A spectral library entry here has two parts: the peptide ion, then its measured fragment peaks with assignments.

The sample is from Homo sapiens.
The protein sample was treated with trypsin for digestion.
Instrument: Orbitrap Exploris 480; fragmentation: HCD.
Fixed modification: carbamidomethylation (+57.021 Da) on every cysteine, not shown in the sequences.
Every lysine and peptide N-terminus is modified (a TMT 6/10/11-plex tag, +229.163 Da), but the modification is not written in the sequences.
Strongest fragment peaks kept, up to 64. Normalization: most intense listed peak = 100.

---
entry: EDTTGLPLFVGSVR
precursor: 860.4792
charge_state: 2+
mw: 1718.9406
mz_values: [110.071, 112.076, 115.086, 120.081, 133.043, 136.076, 138.055, 175.119, 176.160, 186.152, 188.160, 204.087, 211.144, 226.118, 227.845, 229.165, 230.170, 248.181, 253.092, 284.125, 315.260, 331.220, 343.253, 358.215, 359.210, 376.275, 418.243, 442.323, 463.310, 472.245, 473.329, 474.241, 497.306, 517.310, 519.815, 575.289, 592.349, 605.253, 676.343, 691.418, 733.357, 733.932, 818.445, 830.939, 838.450, 839.473, 846.441, 851.475, 857.494, 874.516, 875.508, 1044.615, 1056.583, 1145.664, 1203.645, 1246.717, 1361.753, 1490.795, 1491.788, 1545.824, 1547.829, 1561.813, 1562.828, 1565.832]
intensity_values: [49, 13, 6, 48, 7, 13, 13, 34, 7, 6, 10, 8, 8, 6, 6, 6, 100, 43, 9, 7, 7, 12, 17, 9, 16, 36, 8, 10, 6, 16, 17, 36, 9, 7, 9, 9, 13, 6, 10, 7, 34, 6, 23, 6, 13, 8, 59, 10, 8, 34, 14, 13, 17, 13, 11, 41, 16, 7, 8, 6, 8, 13, 33, 41]
assignment: [null, null, null, "Imm-F", null, null, null, "y1", null, null, null, null, "internal LP", null, null, null, "tag ion", null, null, null, null, "a1", null, "internal PLF", "b1", null, "y4", null, null, null, null, "b2", null, "y5", null, "b3", null, null, "b4", null, "b5", null, "a6", null, null, null, "b6", "precursor-H2O^2", "y8-NH3", "y8", null, "y10", "b8", "y11", "b9", "y12", "y13", null, null, "b13", null, null, null, null]
Probability: 0.99

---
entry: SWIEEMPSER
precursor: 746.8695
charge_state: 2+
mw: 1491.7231
mz_values: [110.071, 112.087, 115.087, 116.071, 120.081, 133.043, 136.076, 158.092, 159.091, 173.149, 175.119, 176.159, 185.092, 186.153, 188.160, 230.170, 248.180, 280.220, 289.207, 315.260, 317.202, 333.188, 343.252, 359.210, 376.275, 447.312, 471.219, 472.299, 475.278, 488.246, 503.282, 506.280, 523.309, 560.397, 588.367, 602.255, 606.345, 616.366, 619.285, 633.336, 634.339, 701.420, 718.418, 719.430, 737.860, 738.372, 846.459, 874.450, 877.369, 977.510, 990.455, 1005.488, 1033.479, 1089.497, 1135.499, 1176.533, 1263.576, 1317.595, 1318.603, 1320.613, 1334.620, 1335.617, 1337.625, 1338.625]
intensity_values: [27, 5, 4, 5, 5, 4, 8, 7, 4, 8, 44, 6, 5, 6, 8, 100, 19, 7, 8, 6, 21, 10, 7, 12, 27, 7, 18, 4, 8, 12, 17, 21, 9, 5, 6, 5, 27, 13, 22, 5, 81, 6, 5, 14, 10, 7, 9, 39, 11, 5, 12, 17, 5, 4, 9, 13, 14, 8, 8, 8, 21, 47, 38, 46]
assignment: [null, "Imm-R-NH3", null, null, null, null, null, "y1-NH3", "Imm-W", null, "y1", null, null, null, null, "tag ion", null, null, "a1", null, "b1", null, null, null, null, null, "y4-NH3", null, null, "y4", "b2", null, null, null, "a3", "y5-NH3", null, "b3", "y5", null, null, null, null, null, "precursor-H2O^2", null, "a5", "b5", "y7", null, "y8", "b6", null, null, null, "y9", null, null, null, null, null, null, null, null]
Probability: 0.99

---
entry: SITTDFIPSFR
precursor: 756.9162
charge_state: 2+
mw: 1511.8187
mz_values: [110.071, 120.081, 133.043, 136.076, 152.070, 158.092, 175.120, 184.097, 185.092, 211.107, 227.103, 227.849, 230.170, 247.129, 248.181, 253.094, 273.213, 289.206, 300.119, 305.161, 315.258, 317.202, 318.167, 343.255, 376.277, 402.292, 430.289, 442.323, 460.224, 489.244, 506.273, 519.819, 528.771, 531.335, 547.869, 556.363, 574.266, 592.361, 619.351, 620.363, 657.415, 685.408, 729.422, 747.407, 766.425, 784.477, 785.490, 866.487, 867.495, 881.453, 894.477, 979.558, 982.492, 1007.556, 1015.578, 1083.554, 1196.637, 1197.614, 1283.662, 1354.696, 1355.710, 1357.721, 1358.701, 1359.723]
intensity_values: [100, 87, 8, 15, 7, 11, 33, 16, 10, 7, 8, 9, 99, 24, 10, 13, 7, 13, 16, 15, 9, 39, 10, 31, 29, 10, 17, 23, 17, 30, 27, 13, 24, 15, 8, 33, 24, 17, 9, 39, 28, 38, 22, 74, 69, 8, 8, 7, 10, 10, 47, 9, 9, 16, 11, 21, 8, 7, 10, 16, 31, 22, 28, 11]
assignment: [null, "Imm-F", null, null, null, "y1-NH3", "y1", null, null, null, null, null, "tag ion", null, null, null, null, "a1", null, "y2-NH3", null, "b1", null, null, null, "a2", "b2", null, null, "y4-NH3", "y4", null, null, "b3", null, null, null, null, "y5", null, null, null, null, "b5", "y6", null, null, "a6", null, "y7", "b6", null, "y8", "b7", null, "y9", "y10", null, null, null, null, null, null, null]
Probability: 0.99

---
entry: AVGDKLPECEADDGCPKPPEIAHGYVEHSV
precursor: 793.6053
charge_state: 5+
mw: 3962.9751
mz_values: [110.071, 133.043, 205.118, 230.170, 248.179, 267.110, 324.163, 342.176, 376.276, 386.259, 437.241, 455.316, 464.228, 465.297, 481.798, 507.838, 521.340, 521.836, 572.331, 586.261, 634.883, 659.830, 660.356, 692.384, 714.898, 725.845, 765.417, 770.394, 772.380, 779.423, 787.407, 790.385, 808.918, 809.168, 814.944, 834.770, 842.942, 843.784, 844.101, 849.679, 849.926, 872.449, 874.446, 874.696, 906.458, 906.710, 927.443, 929.969, 942.822, 945.495, 951.819, 958.475, 989.501, 989.852, 998.470, 1013.191, 1014.211, 1025.003, 1038.500, 1038.987, 1042.656, 1067.524, 1093.531, 1434.708]
intensity_values: [100, 14, 12, 29, 13, 6, 9, 13, 7, 16, 5, 13, 5, 17, 6, 11, 6, 60, 16, 11, 23, 8, 6, 26, 10, 5, 5, 9, 6, 18, 10, 12, 11, 12, 9, 5, 10, 5, 30, 9, 8, 11, 5, 5, 7, 7, 6, 20, 6, 7, 18, 15, 17, 12, 6, 25, 6, 7, 10, 8, 7, 12, 5, 7]
assignment: ["Imm-H", "Imm-C(cam)", "y2", "tag ion", null, "internal EH", "y3-H2O", "y3", null, null, "internal PPEI", "internal PK", "y8^2", "b5^2", null, null, null, "b6^2", "b4", null, "b8^2", null, null, null, "b9^2", null, null, null, null, "b10^2", null, "y7", null, null, "b11^2", null, null, null, "b17^3", null, null, "b12^2", null, null, null, null, "y8", "b13^2", null, null, "b20^3", "b14^2", "b21^3", null, "y9", "b22^3", null, null, "b15^2", null, "b6", null, "y10-H2O", "y13"]
Probability: 0.99